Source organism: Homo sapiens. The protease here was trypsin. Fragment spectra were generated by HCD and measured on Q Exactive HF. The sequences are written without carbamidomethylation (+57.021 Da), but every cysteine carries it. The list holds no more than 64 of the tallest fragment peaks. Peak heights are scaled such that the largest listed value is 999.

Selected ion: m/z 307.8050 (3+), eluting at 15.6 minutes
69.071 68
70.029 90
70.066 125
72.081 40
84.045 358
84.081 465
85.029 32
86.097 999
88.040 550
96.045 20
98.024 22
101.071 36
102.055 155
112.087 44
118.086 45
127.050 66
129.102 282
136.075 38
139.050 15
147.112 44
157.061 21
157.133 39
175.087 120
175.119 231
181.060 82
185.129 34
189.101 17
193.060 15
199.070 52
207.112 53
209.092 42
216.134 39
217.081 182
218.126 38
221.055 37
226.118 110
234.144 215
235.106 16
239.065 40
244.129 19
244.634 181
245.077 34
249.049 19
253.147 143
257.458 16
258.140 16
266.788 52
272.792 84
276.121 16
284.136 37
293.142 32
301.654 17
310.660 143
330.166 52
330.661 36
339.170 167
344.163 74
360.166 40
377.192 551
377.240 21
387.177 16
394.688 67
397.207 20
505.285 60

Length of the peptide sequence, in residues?
A total of 7 residues.

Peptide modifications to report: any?
Yes, it bears oxidation on W6.

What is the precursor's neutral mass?
920.393 Da, obtained as 3 × (m/z − 1.00728).

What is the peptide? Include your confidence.
DEGDKW(ox)R
How sure: good, 90%

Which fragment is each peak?
84.045 imm(E-H2O)
84.081 imm(K-NH3)
88.040 a(1)+
102.055 imm(E)
112.087 imm(R-NH3)
175.119 y(1)+
189.101 y(2)++
217.081 a(2)+
244.634 y(3)-NH3++
245.077 b(2)+
253.147 y(3)++
301.654 y(4)-H2O++
310.660 y(4)++
330.166 y(5)-H2O++
330.661 y(5)-NH3++
339.170 y(5)++
360.166 y(2)-NH3+
377.192 y(2)+
394.688 y(6)-H2O++
505.285 y(3)+